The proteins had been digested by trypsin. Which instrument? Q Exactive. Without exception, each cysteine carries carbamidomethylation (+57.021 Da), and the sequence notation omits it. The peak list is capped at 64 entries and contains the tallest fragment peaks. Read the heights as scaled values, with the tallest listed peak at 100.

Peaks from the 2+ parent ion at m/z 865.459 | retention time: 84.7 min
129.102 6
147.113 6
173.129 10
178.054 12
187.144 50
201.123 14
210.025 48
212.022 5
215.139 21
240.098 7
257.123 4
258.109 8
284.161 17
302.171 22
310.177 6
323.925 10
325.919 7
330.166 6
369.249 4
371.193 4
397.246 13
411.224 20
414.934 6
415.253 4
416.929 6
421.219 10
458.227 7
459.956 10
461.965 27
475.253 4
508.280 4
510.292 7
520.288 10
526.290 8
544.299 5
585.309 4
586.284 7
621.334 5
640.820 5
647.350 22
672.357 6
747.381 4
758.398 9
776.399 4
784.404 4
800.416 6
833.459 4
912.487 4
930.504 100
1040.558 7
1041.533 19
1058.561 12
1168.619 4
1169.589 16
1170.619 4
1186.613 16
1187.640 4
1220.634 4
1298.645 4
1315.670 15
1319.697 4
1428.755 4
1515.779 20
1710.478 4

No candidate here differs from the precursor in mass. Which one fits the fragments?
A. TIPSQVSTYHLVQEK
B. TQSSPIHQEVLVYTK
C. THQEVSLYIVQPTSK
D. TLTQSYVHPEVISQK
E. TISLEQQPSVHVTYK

Answer: E
Matched b and y ions by option: 4 for A, 5 for B, 2 for C, 4 for D and 21 for E.

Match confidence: 0.99
Peak assignments:
129.102	y1-H2O
147.113	y1
173.129	internal-IS-CO
187.144	a2
201.123	internal-IS
215.139	b2
240.098	internal-EQ-H2O
257.123	internal-QQ
258.109	internal-EQ
284.161	b3-H2O
302.171	b3
310.177	y2
330.166	internal-SLE
371.193	internal-LEQ
397.246	b4-H2O
411.224	y3
415.253	b4
421.219	internal-PSVH
458.227	internal-SLEQ
510.292	y4
520.288	internal-PSVHV
526.290	b5-H2O
544.299	b5
621.334	internal-PSVHVT
647.350	y5
672.357	b6
758.398	y13^2
800.416	b7
833.459	y7
912.487	y8-H2O
930.504	y8
1040.558	y9-H2O
1041.533	y9-NH3
1058.561	y9
1168.619	y10-H2O
1169.589	y10-NH3
1186.613	y10
1220.634	b11
1298.645	y11-NH3
1315.670	y11
1319.697	b12
1428.755	y12
1515.779	y13